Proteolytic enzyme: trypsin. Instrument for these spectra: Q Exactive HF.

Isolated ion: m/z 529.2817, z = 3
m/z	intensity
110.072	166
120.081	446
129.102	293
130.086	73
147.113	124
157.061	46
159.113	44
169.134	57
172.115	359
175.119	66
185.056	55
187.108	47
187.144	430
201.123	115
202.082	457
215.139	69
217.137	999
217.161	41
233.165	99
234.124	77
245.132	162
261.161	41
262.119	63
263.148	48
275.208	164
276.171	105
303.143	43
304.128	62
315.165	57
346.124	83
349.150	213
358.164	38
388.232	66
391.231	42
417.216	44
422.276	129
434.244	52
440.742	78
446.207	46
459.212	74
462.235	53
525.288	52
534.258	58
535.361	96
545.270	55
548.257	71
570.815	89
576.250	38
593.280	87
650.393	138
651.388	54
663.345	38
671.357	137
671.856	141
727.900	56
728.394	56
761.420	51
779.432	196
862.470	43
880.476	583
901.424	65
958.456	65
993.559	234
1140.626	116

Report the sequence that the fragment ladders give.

In neutral form, the 3+ precursor at m/z 529.2817 has a mass of 1584.823 Da.

The y series goes from the C-terminus, and its starting value is water plus a proton (19.018):
y1 147.113: +128.095 = K
y2 275.208: +128.095 = K
y3 422.276: +147.068 = F
y4 535.361: +113.085 = L/I
y5 650.393: +115.032 = D
y6 779.432: +129.039 = E
y7 880.476: +101.044 = T
y8 993.559: +113.083 = L/I
y9 1140.626: +147.067 = F
Last y ion to whole peptide (MH+): 445.20 = a gap, left open

Series: b; read from: N-terminus; start: a proton (1.007):
b2 245.132: +244.125 = possibly F + P, or L/I + M
b4 446.207: +201.075 = possibly N + S
b5 593.280: +147.073 = F

Combined: <244.125><201.075>FLTEDLFKK. These steps give only the mass of each gap. Read L as L or I.

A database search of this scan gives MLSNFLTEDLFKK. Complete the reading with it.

Gap 244.125 -> ML (244.125)
Gap 201.075 -> SN (201.075)
Calculated mass 1584.822 Da; observed 1584.823 Da.

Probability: 0.99
Matched peaks:
147.113	y1 +K
275.208	y2 +K
422.276	y3 +F
535.361	y4 +L
650.393	y5 +D
779.432	y6 +E
880.476	y7 +T
440.742	y7^2+
993.559	y8 +L
1140.626	y9 +F
570.815	y9^2+
671.357	y11^2+ +SN
727.900	y12^2+ +L
245.132	b2 +ML
446.207	b4 +SN
593.280	b5 +F
129.102	y1-H2O
130.086	y1-NH3
761.420	y6-H2O
862.470	y7-H2O
576.250	b5-NH3
217.137	a2
187.144	internal-LT-CO
201.123	internal-LS
202.082	internal-SN
215.139	internal-LT
233.165	internal-FL-CO
234.124	internal-NF-CO
261.161	internal-FL
262.119	internal-NF
276.171	internal-FK
315.165	internal-LSN
346.124	internal-TED
349.150	internal-SNF
459.212	internal-LTED
462.235	internal-LSNF
120.081	immonium F
671.856	y11^2+ M+1